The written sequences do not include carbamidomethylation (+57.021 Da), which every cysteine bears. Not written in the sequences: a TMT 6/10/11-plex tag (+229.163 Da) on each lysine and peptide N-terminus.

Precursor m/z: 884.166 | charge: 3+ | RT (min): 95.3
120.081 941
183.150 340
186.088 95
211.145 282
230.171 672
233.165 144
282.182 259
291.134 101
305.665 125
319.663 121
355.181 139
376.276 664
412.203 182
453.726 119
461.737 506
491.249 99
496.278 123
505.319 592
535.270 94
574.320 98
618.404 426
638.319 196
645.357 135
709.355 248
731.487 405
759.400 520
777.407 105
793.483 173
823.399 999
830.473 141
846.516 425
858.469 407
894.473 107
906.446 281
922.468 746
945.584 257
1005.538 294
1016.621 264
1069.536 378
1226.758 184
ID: M[+15.9949]NFANVFIGANPLAVDLLEK [99%]
PTMs: oxidation on M1
Calculated monoisotopic mass: 2649.4606 Da
Intensity explained: 82%
Source protein: Mitogen-activated protein kinase 14 (Mapk14, P47811)
Measured neutral mass: 2649.476 Da
Residues whose order the peaks leave open: M1-N2, I8-N11, P12-L13
Marked peaks:
| m/z | ion |
|---|---|
| 823.40 | b5 |
| 120.08 | imm(F) |
| 922.47 | b6 |
| 230.17 | intact tag |
| 376.28 | y1 |
| 505.32 | y2 |
| 759.40 | b5-CH4SO |
| 618.40 | y3 |
| 846.52 | y5 |
| 858.47 | b6-CH4SO |
| 731.49 | y4 |
| 1069.54 | b7 |
| 183.15 | int(PL-CO) |
| 1005.54 | b7-CH4SO |
| 211.15 | int(PL) |
| 1016.62 | y7 |
| 282.18 | int(PLA) |
| 945.58 | y6 |
| 709.36 | b4 |
| 638.32 | b3 |
| 1226.76 | y9 |
| 645.36 | b4-CH4SO |
| 496.28 | int(PLAVD) |
| 894.47 | a6 |
| 491.25 | b2 |
| 574.32 | b3-CH4SO |
| 186.09 | int(AN) |

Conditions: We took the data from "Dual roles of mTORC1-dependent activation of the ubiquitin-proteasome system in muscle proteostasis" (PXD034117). The biological source of the sample is Mus musculus. The sample: material: skeletal muscle. Enzyme: trypsin. Instrument | Q Exactive HF.